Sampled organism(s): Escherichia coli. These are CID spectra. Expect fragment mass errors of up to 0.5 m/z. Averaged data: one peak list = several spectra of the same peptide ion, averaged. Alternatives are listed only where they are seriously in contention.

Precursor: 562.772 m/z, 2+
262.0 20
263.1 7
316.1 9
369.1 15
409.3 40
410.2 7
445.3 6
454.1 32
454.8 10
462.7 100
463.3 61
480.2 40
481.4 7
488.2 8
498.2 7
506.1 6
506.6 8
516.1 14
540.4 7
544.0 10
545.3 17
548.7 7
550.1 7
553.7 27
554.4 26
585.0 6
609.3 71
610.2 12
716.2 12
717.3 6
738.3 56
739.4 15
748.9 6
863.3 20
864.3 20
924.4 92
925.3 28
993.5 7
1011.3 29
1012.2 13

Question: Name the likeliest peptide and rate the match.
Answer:
1. ISWEEAFSR, very high

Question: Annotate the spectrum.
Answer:
262.0	y2
369.1	b3-H2O
409.3	y3
410.2	y3 13C
462.7	y7^2+
480.2	y4
481.4	y4 13C
488.2	a4
498.2	b4-H2O
506.6	y8^2+
516.1	b4
553.7	precursor-H2O^2+
609.3	y5
610.2	y5 13C
716.2	b6
717.3	b6 13C
738.3	y6
739.4	y6 13C
863.3	b7
924.4	y7
925.3	y7 13C
993.5	y8-H2O
1011.3	y8
1012.2	y8 13C